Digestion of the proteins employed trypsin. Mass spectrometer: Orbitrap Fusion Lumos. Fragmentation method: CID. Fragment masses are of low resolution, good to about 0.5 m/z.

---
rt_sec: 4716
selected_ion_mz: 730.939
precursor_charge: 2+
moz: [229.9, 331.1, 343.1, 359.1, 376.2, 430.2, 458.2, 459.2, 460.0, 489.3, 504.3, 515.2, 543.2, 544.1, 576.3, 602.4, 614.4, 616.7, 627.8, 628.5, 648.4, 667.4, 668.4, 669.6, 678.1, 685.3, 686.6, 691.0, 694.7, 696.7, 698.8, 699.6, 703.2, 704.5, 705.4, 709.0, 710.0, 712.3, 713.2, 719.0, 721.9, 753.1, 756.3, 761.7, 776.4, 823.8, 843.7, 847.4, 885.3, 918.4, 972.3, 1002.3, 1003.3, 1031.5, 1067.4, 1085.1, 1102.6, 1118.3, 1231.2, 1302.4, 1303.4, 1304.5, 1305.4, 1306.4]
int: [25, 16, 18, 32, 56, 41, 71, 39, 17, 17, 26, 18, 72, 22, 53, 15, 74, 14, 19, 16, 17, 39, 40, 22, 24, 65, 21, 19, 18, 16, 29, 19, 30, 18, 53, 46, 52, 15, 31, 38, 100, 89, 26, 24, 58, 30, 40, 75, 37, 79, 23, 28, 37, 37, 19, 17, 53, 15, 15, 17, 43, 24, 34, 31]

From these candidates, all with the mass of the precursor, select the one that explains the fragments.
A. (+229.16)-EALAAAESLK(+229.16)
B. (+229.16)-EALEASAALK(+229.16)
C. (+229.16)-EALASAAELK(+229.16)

A; (+229.16)-EALAAAESLK(+229.16). Matched b and y ions stand at 18 for A, 10 for B and 13 for C.

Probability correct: 99%
Assigned peaks: 331.1: a1; 359.1: b1; 376.2: y1; 430.2: b2; 489.3: y2; 515.2: a3; 543.2: b3; 544.1: b3 13C; 576.3: y3; 614.4: b4; 667.4: b5-H2O; 685.3: b5; 705.4: y4; 721.9: p-H2O²⁺; 756.3: b6; 776.4: y5; 847.4: y6; 885.3: b7; 918.4: y7; 1031.5: y8; 1102.6: y9